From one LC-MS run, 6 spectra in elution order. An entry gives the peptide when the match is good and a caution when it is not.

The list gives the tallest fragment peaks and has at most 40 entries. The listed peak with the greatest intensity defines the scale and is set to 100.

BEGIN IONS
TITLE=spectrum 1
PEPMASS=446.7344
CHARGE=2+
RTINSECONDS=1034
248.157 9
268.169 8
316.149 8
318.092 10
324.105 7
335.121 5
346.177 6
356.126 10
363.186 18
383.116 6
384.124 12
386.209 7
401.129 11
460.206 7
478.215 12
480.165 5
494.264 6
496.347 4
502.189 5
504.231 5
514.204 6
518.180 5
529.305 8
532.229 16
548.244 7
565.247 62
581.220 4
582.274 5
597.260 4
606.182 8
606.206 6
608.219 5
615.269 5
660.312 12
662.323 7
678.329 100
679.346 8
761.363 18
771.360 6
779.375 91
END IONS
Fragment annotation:
678.33  y6
779.38  y7
565.25  y5
363.19  y3
761.36  y7-H2O
660.31  y6-H2O
478.22  y4
318.09  internal-SDD
248.16  y2
316.15  internal-ISD
460.21  y4-H2O
Possible identities:
  ITISDDTK [very high]
Formula: C37H65N9O16
Species: Flavobacterium johnsoniae
Observed mass: 891.454 Da

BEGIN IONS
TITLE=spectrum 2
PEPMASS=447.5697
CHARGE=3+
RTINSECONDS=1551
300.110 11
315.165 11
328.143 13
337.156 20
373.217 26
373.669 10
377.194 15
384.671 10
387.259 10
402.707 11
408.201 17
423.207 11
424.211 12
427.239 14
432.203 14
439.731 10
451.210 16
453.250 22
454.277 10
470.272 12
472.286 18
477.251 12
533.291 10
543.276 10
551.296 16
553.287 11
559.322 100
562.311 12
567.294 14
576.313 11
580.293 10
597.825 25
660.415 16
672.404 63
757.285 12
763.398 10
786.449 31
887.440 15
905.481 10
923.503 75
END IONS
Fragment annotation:
559.32  y5
923.50  y8
672.40  y6
786.45  y7
373.22  y3
453.25  y8-H2O^2
472.29  y4
408.20  internal-AAQH
553.29  y10-NH3^2
315.17  internal-NIS
905.48  y8-H2O
454.28  y4-H2O
Possible identities:
  FAAQHNISVTPR [high]
Formula: C59H93N19O17
Species: Flavobacterium johnsoniae
Observed mass: 1339.687 Da

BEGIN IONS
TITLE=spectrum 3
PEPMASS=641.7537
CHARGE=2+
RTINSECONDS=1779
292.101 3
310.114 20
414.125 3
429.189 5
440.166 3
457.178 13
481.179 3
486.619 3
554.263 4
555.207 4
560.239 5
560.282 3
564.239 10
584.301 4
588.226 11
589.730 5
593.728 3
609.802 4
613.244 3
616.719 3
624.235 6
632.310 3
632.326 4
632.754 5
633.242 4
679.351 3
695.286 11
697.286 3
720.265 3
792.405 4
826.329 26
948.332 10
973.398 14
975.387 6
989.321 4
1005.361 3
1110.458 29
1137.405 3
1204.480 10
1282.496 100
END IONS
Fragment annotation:
1282.50  p
1110.46  y9
826.33  y7
310.11  b3
973.40  y8
457.18  b4
695.29  y6
588.23  b5
948.33  b8
564.24  y5
429.19  a4
632.75  p-H2O^2
633.24  p-NH3^2
292.10  b3-H2O
613.24  y10^2
1005.36  b9
Possible identities:
  GDHFMMNDGMK [very high]
Formula: C52H79N15O17S3
Observed mass: 1281.493 Da

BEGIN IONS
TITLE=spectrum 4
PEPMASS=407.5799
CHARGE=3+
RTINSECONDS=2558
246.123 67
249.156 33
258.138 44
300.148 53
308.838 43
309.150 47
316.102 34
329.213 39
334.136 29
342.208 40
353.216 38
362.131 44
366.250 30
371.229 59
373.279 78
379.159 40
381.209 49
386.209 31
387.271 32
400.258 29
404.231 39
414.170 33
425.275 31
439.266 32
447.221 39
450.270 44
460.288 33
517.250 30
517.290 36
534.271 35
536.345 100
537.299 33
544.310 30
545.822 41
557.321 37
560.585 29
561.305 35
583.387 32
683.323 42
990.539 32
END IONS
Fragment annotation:
536.35  y4
373.28  y3
371.23  b3
353.22  b3-H2O
557.32  b5
Possible identities:
  IKEVSQYILK [high]
Formula: C57H97N13O16
Species: Flavobacterium johnsoniae
Observed mass: 1219.718 Da

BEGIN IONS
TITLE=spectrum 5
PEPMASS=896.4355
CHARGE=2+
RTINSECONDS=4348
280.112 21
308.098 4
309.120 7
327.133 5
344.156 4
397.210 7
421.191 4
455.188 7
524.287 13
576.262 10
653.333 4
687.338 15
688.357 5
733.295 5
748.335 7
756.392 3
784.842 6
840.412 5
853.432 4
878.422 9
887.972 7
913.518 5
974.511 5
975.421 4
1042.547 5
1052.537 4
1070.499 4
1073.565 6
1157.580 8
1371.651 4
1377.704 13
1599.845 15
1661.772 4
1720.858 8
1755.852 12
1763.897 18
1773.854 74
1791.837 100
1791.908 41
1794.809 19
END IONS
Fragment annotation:
687.34  y5
524.29  y4
1157.58  y9
455.19  b5-NH3
1042.55  y8
913.52  y7
327.13  b3-NH3
344.16  b3
975.42  b9-NH3
Possible identities:
  QNTAGYDELIYSYVR [high]
Formula: C80H118N20O27
Species: Flavobacterium johnsoniae
Observed mass: 1790.856 Da

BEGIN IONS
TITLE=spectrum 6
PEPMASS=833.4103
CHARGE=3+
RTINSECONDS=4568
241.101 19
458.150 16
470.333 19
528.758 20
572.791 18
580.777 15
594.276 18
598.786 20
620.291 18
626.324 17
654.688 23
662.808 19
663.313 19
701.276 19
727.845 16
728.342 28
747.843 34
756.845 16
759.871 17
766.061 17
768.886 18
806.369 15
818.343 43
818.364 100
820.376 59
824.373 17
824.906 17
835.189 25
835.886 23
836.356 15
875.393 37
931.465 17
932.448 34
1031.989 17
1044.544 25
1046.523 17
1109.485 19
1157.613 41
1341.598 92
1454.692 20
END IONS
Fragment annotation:
818.36  y7
1341.60  b13
1157.61  y10
1044.54  y9
1454.69  b14
931.47  y8
Possible identities:
  GISYSQTQNGAYALILNEVDGER [low]
Observed mass: 2497.209 Da

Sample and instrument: Derived from Flavobacterium johnsoniae. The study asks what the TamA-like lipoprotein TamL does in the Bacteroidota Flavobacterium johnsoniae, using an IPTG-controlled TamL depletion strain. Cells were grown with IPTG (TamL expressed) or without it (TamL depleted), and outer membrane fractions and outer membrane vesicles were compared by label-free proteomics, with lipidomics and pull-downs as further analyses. Conditions of this sample: medium: CYE medium. Digest: trypsin. Spectra from timsTOF Pro.